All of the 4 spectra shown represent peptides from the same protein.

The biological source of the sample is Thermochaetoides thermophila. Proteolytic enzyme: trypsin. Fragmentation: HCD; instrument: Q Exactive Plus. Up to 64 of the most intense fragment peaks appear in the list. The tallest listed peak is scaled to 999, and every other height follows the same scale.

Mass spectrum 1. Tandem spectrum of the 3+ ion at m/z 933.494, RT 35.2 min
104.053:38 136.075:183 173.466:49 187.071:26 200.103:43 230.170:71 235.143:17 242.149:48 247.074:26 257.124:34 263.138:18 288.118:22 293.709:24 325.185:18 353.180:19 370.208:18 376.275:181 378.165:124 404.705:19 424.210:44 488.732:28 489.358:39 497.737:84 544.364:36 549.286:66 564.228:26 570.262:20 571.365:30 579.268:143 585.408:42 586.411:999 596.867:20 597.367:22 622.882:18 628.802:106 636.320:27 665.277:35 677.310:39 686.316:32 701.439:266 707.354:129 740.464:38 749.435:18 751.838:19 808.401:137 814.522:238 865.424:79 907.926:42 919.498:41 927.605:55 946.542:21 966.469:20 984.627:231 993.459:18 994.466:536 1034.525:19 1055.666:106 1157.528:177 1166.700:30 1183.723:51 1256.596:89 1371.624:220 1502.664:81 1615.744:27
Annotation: 376.275 = y1 +K[TMT6plex] | 489.358 = y2 +L | 586.411 = y3 +P | 293.709 = y3²⁺ | 701.439 = y4 +D | 814.522 = y5 +L | 927.605 = y6 +I | 984.627 = y7 +G | 1055.666 = y8 +A | 1183.723 = y9 +Q | 549.286 = b3 +[TMT6plex]-GFN[Deamidated] | 636.320 = b4 +S | 707.354 = b5 +A | 808.401 = b6 +T | 865.424 = b7 +G | 994.466 = b8 +E | 1157.528 = b9 +Y | 1256.596 = b10 +V | 1371.624 = b11 +D | 1502.664 = b12 +M | 1615.744 = b13 +I | 1166.700 = y9-NH3 | 966.469 = a8 | 187.071 = internal GE | 200.103 = internal QA | 235.143 = internal YV-CO | 242.149 = internal IQ | 247.074 = internal DM | 257.124 = internal QAG | 263.138 = internal YV | 288.118 = internal TGE | 370.208 = internal IQAG | 378.165 = internal YVD | 104.053 = immonium M | 136.075 = immonium Y | 230.170 = whole tag
Best match: [TMT6plex]-GFN[Deamidated]SATGEYVDMIQAGILDPLK[TMT6plex] (95%)

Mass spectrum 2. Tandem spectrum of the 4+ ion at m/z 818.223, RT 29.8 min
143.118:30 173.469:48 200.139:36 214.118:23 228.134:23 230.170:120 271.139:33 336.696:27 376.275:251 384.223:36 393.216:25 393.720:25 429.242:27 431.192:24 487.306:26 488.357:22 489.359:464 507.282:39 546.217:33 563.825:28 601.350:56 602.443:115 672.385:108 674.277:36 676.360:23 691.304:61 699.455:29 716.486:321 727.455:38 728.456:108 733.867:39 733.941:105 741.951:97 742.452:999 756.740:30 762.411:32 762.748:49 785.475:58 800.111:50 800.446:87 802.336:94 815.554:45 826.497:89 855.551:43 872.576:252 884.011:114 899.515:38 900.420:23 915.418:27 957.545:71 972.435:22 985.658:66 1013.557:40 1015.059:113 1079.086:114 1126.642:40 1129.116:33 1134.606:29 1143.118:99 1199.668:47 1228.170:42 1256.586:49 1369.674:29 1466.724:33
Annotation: 376.275 = y1 +K[TMT6plex] | 489.359 = y2 +I | 602.443 = y3 +I | 716.486 = y4 +N | 815.554 = y5 +V | 872.576 = y6 +G | 985.658 = y7 +L | 487.306 = b3 +[TMT6plex]-ASV | 601.350 = b4 +N | 672.385 = b5 +A | 785.475 = b6 +L | 899.515 = b7 +N | 1013.557 = b8 +N | 1126.642 = b9 +L | 742.452 = b10²⁺ +K[TMT6plex] | 826.497 = b12²⁺ +PA | 884.011 = b13²⁺ +N[Deamidated] | 957.545 = b14²⁺ +F | 1015.059 = b15²⁺ +D | 1079.086 = b16²⁺ +Q | 1143.118 = b17²⁺ +Q | 1199.668 = b18²⁺ +L | 1228.170 = b19²⁺ +G | 699.455 = y4-NH3 | 855.551 = y6-NH3 | 733.941 = b10-NH3²⁺ | 1134.606 = b17-NH3²⁺ | 200.139 = internal LN-CO | 214.118 = internal VN | 228.134 = internal LN | 271.139 = internal GVN | 384.223 = internal LGVN | 431.192 = internal PAN[Deamidated]F | 546.217 = internal PAN[Deamidated]FD | 674.277 = internal PAN[Deamidated]FDQ | 230.170 = whole tag
Best match: [TMT6plex]-ASVNALNNLK[TMT6plex]PAN[Deamidated]FDQQLGVNIIK[TMT6plex] (98%)

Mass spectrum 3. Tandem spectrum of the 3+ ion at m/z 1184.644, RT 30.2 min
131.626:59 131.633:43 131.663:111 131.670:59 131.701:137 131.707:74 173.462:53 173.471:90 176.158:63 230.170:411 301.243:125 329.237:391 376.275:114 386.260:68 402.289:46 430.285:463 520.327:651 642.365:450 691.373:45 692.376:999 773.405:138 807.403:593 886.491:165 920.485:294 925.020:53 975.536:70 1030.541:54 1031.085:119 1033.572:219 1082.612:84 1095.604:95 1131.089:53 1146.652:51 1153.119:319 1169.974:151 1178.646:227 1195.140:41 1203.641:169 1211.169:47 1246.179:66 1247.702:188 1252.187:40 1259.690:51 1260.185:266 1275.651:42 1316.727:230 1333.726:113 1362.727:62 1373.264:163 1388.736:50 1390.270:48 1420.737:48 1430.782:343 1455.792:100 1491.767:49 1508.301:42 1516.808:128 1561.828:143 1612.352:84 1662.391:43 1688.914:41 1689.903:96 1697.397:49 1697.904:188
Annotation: 376.275 = y1 +K[TMT6plex] | 520.327 = y3 +GS | 692.376 = y5 +GD | 807.403 = y6 +N[Deamidated] | 920.485 = y7 +L | 1033.572 = y8 +I | 1146.652 = y9 +I | 1247.702 = y10 +T | 1362.727 = y11 +D | 1491.767 = y12 +E | 925.020 = y13²⁺ +K[TMT6plex] | 975.536 = y14²⁺ +T | 1082.612 = y16²⁺ +TI | 1211.169 = y19²⁺ +GSI | 1333.726 = y22²⁺ +GST | 1390.270 = y23²⁺ +L | 1455.792 = y24²⁺ +M | 1561.828 = y26²⁺ +PD | 1612.352 = y27²⁺ +T | 329.237 = b1 +[TMT6plex]-V | 430.285 = b2 +T | 642.365 = b4 +PD | 773.405 = b5 +M | 886.491 = b6 +L | 1030.541 = b8 +GS | 1275.651 = b11 +TGS | 1388.736 = b12 +I | 1031.085 = b16²⁺ | 1095.604 = b17²⁺ +E | 1153.119 = b18²⁺ +D | 1203.641 = b19²⁺ +T | 1260.185 = b20²⁺ +I | 1316.727 = b21²⁺ +I | 1373.264 = b22²⁺ +L | 1430.782 = b23²⁺ +N[Deamidated] | 1516.808 = b25²⁺ +GD | 1195.140 = b19-NH3²⁺ | 1508.301 = b25-NH3²⁺ | 301.243 = a1 | 402.289 = a2 | 1178.646 = p-H2O³⁺ | 230.170 = whole tag
Best match: [TMT6plex]-VTPDMLGSTGSITITK[TMT6plex]EDTIILN[Deamidated]GDGSK[TMT6plex] (99%)

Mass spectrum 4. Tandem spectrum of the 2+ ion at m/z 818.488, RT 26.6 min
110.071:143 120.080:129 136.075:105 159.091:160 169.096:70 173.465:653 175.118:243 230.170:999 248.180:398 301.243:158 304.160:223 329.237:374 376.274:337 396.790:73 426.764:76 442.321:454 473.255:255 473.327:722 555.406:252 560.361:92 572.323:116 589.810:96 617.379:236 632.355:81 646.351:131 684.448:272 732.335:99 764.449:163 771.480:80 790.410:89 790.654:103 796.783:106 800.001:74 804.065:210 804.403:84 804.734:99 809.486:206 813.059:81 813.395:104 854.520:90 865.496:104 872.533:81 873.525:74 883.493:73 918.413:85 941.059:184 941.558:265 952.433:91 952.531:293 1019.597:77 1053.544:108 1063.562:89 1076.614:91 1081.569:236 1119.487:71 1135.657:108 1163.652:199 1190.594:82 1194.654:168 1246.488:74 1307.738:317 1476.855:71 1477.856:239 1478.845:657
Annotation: 376.274 = y1 +K[TMT6plex] | 473.327 = y2 +P | 560.361 = y3 +S | 617.379 = y4 +G | 764.449 = y5 +F | 865.496 = y6 +T | 952.531 = y7 +S | 1081.569 = y8 +E | 1194.654 = y9 +I | 1307.738 = y10 +L | 329.237 = b1 +[TMT6plex]-V | 442.321 = b2 +L | 555.406 = b3 +I | 684.448 = b4 +E | 771.480 = b5 +S | 872.533 = b6 +T | 1019.597 = b7 +F | 1076.614 = b8 +G | 1163.652 = b9 +S | 1063.562 = y8-H2O | 854.520 = b6-H2O | 301.243 = a1 | 1135.657 = a9 | 809.486 = p-H2O²⁺ | 120.080 = immonium F | 230.170 = whole tag
Best match: [TMT6plex]-VLIESTFGSPK[TMT6plex] (99%)

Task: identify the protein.
Mitochondrial heat shock protein 60-like protein (CTHT_0006080, G0RYB3, Chaetomium thermophilum).

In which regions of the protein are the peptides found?
VLIESTFGSPK (64-74), VTPDMLGSTGSITITKEDTIILNGDGSK (338-365), ASVNALNNLKPANFDQQLGVNIIK (449-472), GFNSATGEYVDMIQAGILDPLK (508-529).

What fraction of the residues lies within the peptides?
Covered residues: 85/575 (15%).